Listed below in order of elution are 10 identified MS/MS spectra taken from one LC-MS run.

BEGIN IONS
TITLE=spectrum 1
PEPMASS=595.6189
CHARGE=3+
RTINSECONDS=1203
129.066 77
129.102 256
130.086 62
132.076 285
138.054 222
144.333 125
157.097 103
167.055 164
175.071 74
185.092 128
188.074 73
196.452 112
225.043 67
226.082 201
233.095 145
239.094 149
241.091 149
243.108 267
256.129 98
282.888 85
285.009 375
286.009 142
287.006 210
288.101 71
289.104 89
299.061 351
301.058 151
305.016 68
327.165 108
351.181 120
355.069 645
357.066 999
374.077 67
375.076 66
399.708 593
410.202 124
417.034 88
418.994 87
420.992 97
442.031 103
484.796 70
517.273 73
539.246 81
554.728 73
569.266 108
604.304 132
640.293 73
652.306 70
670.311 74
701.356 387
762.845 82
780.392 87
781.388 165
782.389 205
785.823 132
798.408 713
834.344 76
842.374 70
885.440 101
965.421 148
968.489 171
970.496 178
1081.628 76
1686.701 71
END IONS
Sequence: NQPSAATETSPPSGQGQK
Assignment confidence: high
Could also be: nothing close
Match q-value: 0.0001
Organism: Sparus aurata
Residues the ladder does not order: N1-Q2, P3-A6, E8-T9, G14-K18
Identified fragments: y8 (798.408); y8²⁺ (399.708); y7 (701.356); b2 (243.108); y1-H2O (129.102); b2-NH3 (226.082); y8-NH3 (781.388); y6 (604.304); y7²⁺ (351.181); internal-PSAA (327.165); b6 (569.266); y9 (885.440); internal-PSA (256.129); y8-H2O (780.392); b7 (670.311); y5 (517.273); b7-H2O (652.306); y1-NH3 (130.086)

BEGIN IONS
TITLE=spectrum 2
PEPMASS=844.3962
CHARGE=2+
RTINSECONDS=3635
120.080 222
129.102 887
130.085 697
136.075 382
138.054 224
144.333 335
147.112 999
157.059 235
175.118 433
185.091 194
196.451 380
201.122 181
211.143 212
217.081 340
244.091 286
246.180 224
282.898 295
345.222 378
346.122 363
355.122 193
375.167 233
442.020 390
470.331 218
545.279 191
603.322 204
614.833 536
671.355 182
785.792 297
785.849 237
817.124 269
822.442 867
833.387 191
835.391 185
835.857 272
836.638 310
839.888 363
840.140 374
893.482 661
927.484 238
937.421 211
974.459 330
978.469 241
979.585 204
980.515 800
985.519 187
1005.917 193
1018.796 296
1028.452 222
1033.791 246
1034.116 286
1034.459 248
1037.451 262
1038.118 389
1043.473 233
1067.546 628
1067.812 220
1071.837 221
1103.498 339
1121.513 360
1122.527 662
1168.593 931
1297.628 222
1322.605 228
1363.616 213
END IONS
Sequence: SSSEETSSAGSSFVGLR
Assignment confidence: very high
Could also be: nothing close
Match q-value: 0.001
Organism: Sparus aurata
Residues the ladder does not order: S1-E4, G10-V14, G15-L16
Identified fragments: y12 (1168.593); y8 (822.442); y10 (980.515); y9 (893.482); y11 (1067.546); y1 (175.118); y3 (345.222); internal-SEE (346.122); b3-H2O (244.091); b2-H2O (157.059); Imm-F (120.080); y13 (1297.628); precursor-H2O²⁺ (835.391)

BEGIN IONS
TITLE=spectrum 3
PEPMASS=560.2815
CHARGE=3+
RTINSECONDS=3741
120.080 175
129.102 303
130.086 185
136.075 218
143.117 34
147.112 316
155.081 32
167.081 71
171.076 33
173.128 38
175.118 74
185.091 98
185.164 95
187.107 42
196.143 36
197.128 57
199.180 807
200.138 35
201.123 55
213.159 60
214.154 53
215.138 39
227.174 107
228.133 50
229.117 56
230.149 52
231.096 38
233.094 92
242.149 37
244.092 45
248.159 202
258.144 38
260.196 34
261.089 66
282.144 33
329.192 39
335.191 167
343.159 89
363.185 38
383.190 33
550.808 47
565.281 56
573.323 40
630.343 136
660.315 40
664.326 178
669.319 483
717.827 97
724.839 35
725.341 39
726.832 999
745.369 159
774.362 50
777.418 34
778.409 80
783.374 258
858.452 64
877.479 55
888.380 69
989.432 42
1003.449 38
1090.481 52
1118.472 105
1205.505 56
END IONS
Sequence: LIDGLREGMETESTK
Assignment confidence: very high
Could also be: nothing close
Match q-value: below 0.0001
Organism: Sparus aurata
Residues the ladder does not order: G4-E10, T11-E12
Identified fragments: y13²⁺ (726.832); a2 (199.180); y12²⁺ (669.319); y1 (147.112); y1-H2O (129.102); y14²⁺ (783.374); y2 (248.159); y1-NH3 (130.086); y3 (335.191); b2 (227.174); y13-H2O²⁺ (717.827); internal-ME-CO (233.094); internal-ME (261.089); y5 (565.281); internal-ID (229.117); internal-ID-CO (201.123); y2-H2O (230.149); y14-H2O²⁺ (774.362); y12-H2O²⁺ (660.315); internal-ET (231.096)

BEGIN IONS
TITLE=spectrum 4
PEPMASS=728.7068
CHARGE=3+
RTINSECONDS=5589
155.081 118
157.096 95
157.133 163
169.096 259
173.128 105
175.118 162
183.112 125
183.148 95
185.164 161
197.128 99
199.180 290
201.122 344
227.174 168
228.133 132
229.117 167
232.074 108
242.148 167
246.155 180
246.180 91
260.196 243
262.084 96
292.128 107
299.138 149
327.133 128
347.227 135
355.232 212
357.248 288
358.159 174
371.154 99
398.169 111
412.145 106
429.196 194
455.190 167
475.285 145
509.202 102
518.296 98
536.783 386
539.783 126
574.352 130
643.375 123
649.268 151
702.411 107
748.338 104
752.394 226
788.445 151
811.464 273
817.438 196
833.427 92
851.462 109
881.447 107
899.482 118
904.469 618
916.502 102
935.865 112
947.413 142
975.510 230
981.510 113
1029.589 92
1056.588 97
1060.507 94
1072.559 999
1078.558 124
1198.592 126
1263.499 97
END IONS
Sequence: ILQYYAVTC(+57.02)PASDQVQTVK
Assignment confidence: very high
Could also be: nothing close
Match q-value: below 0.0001
Organism: Sparus aurata
Residues the ladder does not order: Y5-A6, T8-C9, V18-K19
Identified fragments: y10 (1072.559); y8 (904.469); y10²⁺ (536.783); a2 (199.180); y9 (975.510); b6 (752.394); b3 (355.232); y7 (817.438); b2 (227.174); internal-QYY (455.190); y4 (475.285); y3 (347.227); y5 (574.352); internal-YYA (398.169); b7 (851.462); y6 (702.411); internal-PASD (371.154); b4 (518.296); y2 (246.180)

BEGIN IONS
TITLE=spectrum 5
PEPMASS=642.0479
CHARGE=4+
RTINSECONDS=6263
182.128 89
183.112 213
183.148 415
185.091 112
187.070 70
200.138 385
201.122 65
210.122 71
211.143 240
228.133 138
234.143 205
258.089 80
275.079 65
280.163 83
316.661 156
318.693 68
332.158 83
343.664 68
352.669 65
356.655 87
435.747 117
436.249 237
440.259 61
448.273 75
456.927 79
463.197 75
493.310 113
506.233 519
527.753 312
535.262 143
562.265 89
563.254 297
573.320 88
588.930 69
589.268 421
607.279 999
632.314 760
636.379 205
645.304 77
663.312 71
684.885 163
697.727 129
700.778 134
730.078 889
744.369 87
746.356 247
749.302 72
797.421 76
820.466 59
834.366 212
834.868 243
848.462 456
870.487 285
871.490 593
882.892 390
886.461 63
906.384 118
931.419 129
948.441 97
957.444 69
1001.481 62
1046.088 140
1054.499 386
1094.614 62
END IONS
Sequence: RSFDTPPPPMDEGHDFYQTISK
Assignment confidence: high
Could also be: nothing close
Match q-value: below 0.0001
Organism: Sparus aurata
Residues the ladder does not order: R1-D4, P9-H14, F16-Q18, T19-I20, S21-K22
Identified fragments: b5 (607.279); b4 (506.233); b5-H2O (589.268); y15²⁺ (882.892); y14²⁺ isotope (834.868); y14²⁺ (834.366); y2 (234.143); y16²⁺ (931.419); y4 (448.273); y15³⁺ (588.930); b6-H2O²⁺ (343.664); b6²⁺ (352.669); y7 (886.461); y8 (1001.481)

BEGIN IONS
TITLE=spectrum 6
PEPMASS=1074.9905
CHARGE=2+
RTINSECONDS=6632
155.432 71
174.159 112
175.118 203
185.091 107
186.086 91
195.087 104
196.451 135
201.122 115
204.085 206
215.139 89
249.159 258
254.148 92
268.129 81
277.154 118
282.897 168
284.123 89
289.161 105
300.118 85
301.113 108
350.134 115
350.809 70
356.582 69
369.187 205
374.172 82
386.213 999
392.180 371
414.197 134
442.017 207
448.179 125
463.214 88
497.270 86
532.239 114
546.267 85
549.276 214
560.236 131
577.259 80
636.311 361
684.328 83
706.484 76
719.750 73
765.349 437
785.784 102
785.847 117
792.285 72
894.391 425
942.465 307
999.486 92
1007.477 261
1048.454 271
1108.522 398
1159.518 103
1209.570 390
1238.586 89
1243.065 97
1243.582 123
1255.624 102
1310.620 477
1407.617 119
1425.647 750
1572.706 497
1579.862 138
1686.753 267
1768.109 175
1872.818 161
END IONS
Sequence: LYDANFDTTTLEESYPGGR
Assignment confidence: very high
Could also be: nothing close
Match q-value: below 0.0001
Residues the ladder does not order: L1-Y2
Identified fragments: y4 (386.213); y13 (1425.647); y14 (1572.706); y12 (1310.620); y7 (765.349); y8 (894.391); y10 (1108.522); y11 (1209.570); b3 (392.180); y6 (636.311); y15 (1686.753); y9 (1007.477); a2 (249.159); y5 (549.276); y4-NH3 (369.187); y1 (175.118); y17 (1872.818); b5-NH3 (560.236); internal-DANF (448.179); b2 (277.154); internal-YDA (350.134); internal-DAN (301.113); y3 (289.161); internal-AN (186.086); internal-TL (215.139); b4 (463.214); b3-H2O (374.172); b5 (577.259)

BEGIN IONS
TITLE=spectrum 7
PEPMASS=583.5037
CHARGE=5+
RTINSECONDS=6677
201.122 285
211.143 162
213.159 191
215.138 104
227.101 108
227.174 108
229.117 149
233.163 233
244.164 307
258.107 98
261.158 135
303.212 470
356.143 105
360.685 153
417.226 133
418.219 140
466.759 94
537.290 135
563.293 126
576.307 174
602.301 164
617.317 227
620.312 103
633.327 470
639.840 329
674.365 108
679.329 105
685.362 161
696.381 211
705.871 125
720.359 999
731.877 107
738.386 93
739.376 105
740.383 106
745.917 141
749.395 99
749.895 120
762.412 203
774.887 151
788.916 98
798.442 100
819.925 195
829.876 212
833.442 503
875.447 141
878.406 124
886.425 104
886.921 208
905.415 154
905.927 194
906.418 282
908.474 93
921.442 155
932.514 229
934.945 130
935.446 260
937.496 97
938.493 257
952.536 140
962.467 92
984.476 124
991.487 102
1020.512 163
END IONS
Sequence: LPGHAGSVNEVAFHPEEPIVLSGASDKR
Assignment confidence: high
Could also be: nothing close
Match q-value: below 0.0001
Organism: Sparus aurata
Residues the ladder does not order: L1-P2, G3-S7, V8-E10, V11-H14, P15-E17, A24-D26, K27-R28
Identified fragments: y7 (720.359); y6 (633.327); y2 (303.212); b18²⁺ isotope (935.446); y9 (932.514); b17²⁺ isotope (886.921); y5 (576.307); b7-H2O (602.301); b2 (211.143); y7²⁺ (360.685); y8²⁺ (417.226); b18²⁺ (934.945); y14²⁺ isotope (749.895); internal-PEE (356.143); b17²⁺ (886.425); b7 (620.312); b19²⁺ (991.487); y14²⁺ (749.395); y9²⁺ (466.759); b10 (962.467)

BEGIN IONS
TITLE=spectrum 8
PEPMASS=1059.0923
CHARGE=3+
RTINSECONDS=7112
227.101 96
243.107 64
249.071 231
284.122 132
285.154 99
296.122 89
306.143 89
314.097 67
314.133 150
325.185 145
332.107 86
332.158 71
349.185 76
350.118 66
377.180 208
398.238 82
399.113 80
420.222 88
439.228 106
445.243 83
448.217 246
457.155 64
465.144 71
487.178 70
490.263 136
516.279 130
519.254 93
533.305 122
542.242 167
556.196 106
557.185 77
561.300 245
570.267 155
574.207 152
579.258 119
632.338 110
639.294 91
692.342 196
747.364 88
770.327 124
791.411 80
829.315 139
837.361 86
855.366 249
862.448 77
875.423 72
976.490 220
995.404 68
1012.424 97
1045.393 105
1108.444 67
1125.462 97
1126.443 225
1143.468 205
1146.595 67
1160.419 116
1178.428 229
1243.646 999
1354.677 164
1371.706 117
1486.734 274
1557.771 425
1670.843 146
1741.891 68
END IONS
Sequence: QGDDASPVQNMPESPIDTDPADATEEDTDD
Assignment confidence: high
Could also be: nothing close
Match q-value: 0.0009
Organism: Sparus aurata
Residues the ladder does not order: Q1-A5, P7-V8, Q9-N10, P12-D19, P20-E26
Identified fragments: y2 (249.071); y11 (1178.428); b11-NH3 (1126.443); b11 (1143.468); internal-PIDTD (542.242); internal-PVQNM (570.267); b6 (574.207); internal-PES (314.133); internal-PVQ (325.185); internal-DPA (284.122); b8 (770.327); y11-H2O (1160.419); b6-H2O (556.196); internal-PVQN (439.228); b10 (1012.424); b11-H2O (1125.462); internal-PESPID (639.294); internal-PES-H2O (296.122); y3-H2O (332.107); b4-NH3 (399.113); b6-NH3 (557.185); y4 (465.144); b5 (487.178); b10-NH3 (995.404); y3 (350.118)
Probably mixed in: AAAYALADQPAVNAVIDDTTK (2+), giving b4 (377.180); b5 (448.217); b6 (561.300); y5 (579.258); b7 (632.338); y6 (692.342); b8 (747.364); y7 (791.411); y8 (862.448); b9 (875.423); y9 (976.490); y11 (1146.595); y12 (1243.646); y13 (1371.706); y14 (1486.734); y15 (1557.771); y16 (1670.843); y17 (1741.891)

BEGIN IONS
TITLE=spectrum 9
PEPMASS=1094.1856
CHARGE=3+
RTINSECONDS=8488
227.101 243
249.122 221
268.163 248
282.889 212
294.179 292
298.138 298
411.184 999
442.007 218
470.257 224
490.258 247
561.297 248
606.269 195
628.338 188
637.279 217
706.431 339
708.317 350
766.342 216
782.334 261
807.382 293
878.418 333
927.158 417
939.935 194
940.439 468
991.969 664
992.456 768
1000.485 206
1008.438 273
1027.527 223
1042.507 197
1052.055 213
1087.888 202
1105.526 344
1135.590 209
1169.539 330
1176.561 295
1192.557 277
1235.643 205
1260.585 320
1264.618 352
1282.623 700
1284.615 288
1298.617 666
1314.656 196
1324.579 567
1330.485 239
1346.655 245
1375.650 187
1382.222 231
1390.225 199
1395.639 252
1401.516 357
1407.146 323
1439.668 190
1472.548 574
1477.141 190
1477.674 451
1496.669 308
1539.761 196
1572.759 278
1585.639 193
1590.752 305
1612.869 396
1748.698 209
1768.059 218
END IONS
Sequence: KYTAPAVC(+57.02)FM(+15.99)IPPTDPEAVAIADNMASQQK
Assignment confidence: high
Could also be: nothing close
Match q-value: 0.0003
Organism: Sparus aurata
Residues the ladder does not order: K1-P5, A6-I11, P12-D15, P16-E17, A18-V19, I21-A26, Q28-K30
Identified fragments: b11 (1298.617); y19²⁺ (991.969); y10 (1105.526); y11 (1176.561); y15 (1572.759); b5 (561.297); y4 (490.258); y13 (1346.655); b27²⁺ (1439.668)

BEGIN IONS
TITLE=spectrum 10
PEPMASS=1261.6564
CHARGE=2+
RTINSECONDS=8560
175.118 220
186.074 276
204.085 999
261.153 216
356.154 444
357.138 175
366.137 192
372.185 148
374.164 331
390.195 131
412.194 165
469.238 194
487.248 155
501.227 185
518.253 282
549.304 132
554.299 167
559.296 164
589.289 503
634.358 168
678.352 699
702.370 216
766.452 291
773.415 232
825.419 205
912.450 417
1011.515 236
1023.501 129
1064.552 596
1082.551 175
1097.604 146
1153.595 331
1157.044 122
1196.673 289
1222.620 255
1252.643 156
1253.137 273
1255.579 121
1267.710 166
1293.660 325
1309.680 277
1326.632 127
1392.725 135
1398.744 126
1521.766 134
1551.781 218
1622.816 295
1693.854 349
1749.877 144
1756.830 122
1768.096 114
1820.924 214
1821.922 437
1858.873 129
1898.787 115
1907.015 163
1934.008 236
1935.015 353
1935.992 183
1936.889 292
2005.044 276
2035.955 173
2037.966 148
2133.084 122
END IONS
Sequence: RLPALTNPYAVAMTSYALAQENK
Assignment confidence: very high
Could also be: nothing close
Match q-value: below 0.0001
Residues the ladder does not order: R1-N7, P8-A10, S15-Y16, N22-K23
Identified fragments: y5 (589.289); b17 isotope (1821.922); b18 isotope (1935.015); b7 (766.452); b11 (1196.673); y4 (518.253); b19 (2005.044); precursor-NH3²⁺ (1253.137); b18 (1934.008); y7 (773.415); y6 (702.370); y2 (261.153); b17 (1820.924); y4-NH3 (501.227); b12²⁺ (634.358); b12 (1267.710); precursor-H2O²⁺ (1252.643); y3-H2O (372.185); b10 (1097.604); b16 (1749.877); y3 (390.195); y9 (1023.501); y12 (1326.632); b13 (1398.744); y16 (1756.830); b20 (2133.084); y11 (1255.579)

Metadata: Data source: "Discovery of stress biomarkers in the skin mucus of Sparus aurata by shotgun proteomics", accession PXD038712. Biological source: Sparus aurata. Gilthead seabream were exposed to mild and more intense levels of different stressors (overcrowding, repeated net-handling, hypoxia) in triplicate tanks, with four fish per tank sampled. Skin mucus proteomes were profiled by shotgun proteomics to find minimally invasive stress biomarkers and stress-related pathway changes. Sample details: material: skin mucus; treatment: hypoxia. The digest was prepared with trypsin. Mass spectrometer: Q Exactive.